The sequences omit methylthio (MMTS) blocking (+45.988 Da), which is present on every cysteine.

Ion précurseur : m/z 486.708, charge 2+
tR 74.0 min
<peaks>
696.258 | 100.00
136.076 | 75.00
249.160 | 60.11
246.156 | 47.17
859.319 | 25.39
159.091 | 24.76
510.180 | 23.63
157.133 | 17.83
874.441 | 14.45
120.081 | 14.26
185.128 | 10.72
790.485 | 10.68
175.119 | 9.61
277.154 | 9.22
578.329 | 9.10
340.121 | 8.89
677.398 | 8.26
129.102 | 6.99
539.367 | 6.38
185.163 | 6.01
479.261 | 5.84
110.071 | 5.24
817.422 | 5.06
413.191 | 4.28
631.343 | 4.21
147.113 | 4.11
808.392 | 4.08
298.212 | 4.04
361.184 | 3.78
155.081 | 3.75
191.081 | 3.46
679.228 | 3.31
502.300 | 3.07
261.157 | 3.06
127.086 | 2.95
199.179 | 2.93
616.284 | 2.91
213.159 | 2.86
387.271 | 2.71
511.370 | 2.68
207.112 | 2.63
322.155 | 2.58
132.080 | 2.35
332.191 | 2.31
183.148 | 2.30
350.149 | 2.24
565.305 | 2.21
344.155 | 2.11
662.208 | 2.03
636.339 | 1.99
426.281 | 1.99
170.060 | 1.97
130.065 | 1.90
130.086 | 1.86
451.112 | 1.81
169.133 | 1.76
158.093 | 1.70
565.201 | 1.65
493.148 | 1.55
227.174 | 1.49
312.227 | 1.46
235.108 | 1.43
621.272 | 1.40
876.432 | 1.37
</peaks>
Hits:
1. LYWCDAR (99%)
Formula: C43H61N11O11S2
Calculated monoisotopic mass: 971.3993 Da
Bonds covered: 6 of 6
Precursor neutral mass: 971.401 Da
Peak identities: 175.12 y1 +R | 246.16 y2 +A | 361.18 y3 +D | 510.18 y4 +C | 696.26 y5 +W | 859.32 y6 +Y | 277.15 b2 +LY | 158.09 y1-NH3 | 344.16 y3-NH3 | 493.15 y4-NH3 | 679.23 y5-NH3 | 340.12 y5-NH3++ | 249.16 a2 | 322.16 internal YW-CO | 350.15 internal YW | 451.11 internal WCD | 136.08 immonium Y | 159.09 immonium W
Probably co-isolated: RGVLLLGDAYNLR, 3+, precursor 487.28. Ions: 426.28 b4 | 539.37 b5 | 565.31 y4 | 808.39 y7

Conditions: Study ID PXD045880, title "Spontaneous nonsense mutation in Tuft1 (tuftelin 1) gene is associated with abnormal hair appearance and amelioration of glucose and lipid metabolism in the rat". Organism(s): Rattus norvegicus. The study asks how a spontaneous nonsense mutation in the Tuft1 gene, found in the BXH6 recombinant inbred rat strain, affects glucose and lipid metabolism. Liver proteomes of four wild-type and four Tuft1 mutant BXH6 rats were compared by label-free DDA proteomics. Experimental condition: strain: BXH6 recombinant inbred; material: liver; genotype: Tuft1 nonsense mutant. For digestion, trypsin was used. Spectra were recorded on Orbitrap Exploris 480 using HCD fragmentation.